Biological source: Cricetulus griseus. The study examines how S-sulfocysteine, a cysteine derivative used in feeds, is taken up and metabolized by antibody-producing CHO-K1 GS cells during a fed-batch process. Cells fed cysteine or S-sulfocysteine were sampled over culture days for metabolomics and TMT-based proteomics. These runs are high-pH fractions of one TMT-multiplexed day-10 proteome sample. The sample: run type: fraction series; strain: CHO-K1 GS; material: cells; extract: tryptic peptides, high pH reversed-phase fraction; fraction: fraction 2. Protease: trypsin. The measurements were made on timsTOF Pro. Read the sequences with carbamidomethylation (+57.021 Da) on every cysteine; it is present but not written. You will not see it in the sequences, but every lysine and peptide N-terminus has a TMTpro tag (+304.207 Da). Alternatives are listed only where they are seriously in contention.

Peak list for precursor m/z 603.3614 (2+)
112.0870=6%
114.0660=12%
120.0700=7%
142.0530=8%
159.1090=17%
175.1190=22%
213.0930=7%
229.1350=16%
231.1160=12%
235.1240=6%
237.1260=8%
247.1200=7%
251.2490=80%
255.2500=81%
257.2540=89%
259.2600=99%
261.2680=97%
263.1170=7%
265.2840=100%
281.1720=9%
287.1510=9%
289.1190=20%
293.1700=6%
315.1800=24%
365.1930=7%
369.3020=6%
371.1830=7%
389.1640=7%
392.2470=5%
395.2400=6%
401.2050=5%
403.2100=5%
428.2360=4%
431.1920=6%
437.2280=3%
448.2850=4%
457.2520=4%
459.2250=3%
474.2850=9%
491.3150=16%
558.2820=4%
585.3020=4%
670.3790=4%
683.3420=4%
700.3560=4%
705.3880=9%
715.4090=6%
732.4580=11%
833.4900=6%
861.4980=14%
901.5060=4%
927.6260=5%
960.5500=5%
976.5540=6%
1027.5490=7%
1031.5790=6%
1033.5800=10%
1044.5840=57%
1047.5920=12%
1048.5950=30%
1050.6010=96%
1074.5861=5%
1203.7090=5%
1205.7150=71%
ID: SVIQEVAR
Probability correct: 90%
Precursor mass error: -1.5 ppm; Matched intensity: 13%; Backbone bonds with an ion: 5 of 7; Observed mass: 1204.708 Da; Order taken from the database: I3-Q4, V6-A7
Fragment matches:
112.0870=6% (imm. R-NH3)
114.0660=12% (?)
120.0700=7% (?)
142.0530=8% (?)
159.1090=17% (?)
175.1190=22% (y1)
213.0930=7% (?)
229.1350=16% (?)
231.1160=12% (?)
235.1240=6% (?)
237.1260=8% (?)
247.1200=7% (?)
251.2490=80% (?)
255.2500=81% (?)
257.2540=89% (?)
259.2600=99% (?)
261.2680=97% (?)
263.1170=7% (?)
265.2840=100% (?)
281.1720=9% (?)
287.1510=9% (?)
289.1190=20% (?)
293.1700=6% (?)
315.1800=24% (?)
365.1930=7% (?)
369.3020=6% (?)
371.1830=7% (?)
389.1640=7% (?)
392.2470=5% (b1)
395.2400=6% (?)
401.2050=5% (?)
403.2100=5% (?)
428.2360=4% (?)
431.1920=6% (?)
437.2280=3% (?)
448.2850=4% (?)
457.2520=4% (?)
459.2250=3% (?)
474.2850=9% (?)
491.3150=16% (b2)
558.2820=4% (?)
585.3020=4% (y5-NH3)
670.3790=4% (?)
683.3420=4% (?)
700.3560=4% (?)
705.3880=9% (?)
715.4090=6% (y6)
732.4580=11% (b4)
833.4900=6% (?)
861.4980=14% (b5)
901.5060=4% (?)
927.6260=5% (?)
960.5500=5% (?)
976.5540=6% (?)
1027.5490=7% (?)
1031.5790=6% (?)
1033.5800=10% (?)
1044.5840=57% (?)
1047.5920=12% (?)
1048.5950=30% (?)
1050.6010=96% (?)
1074.5861=5% (?)
1203.7090=5% (?)
1205.7150=71% (prec)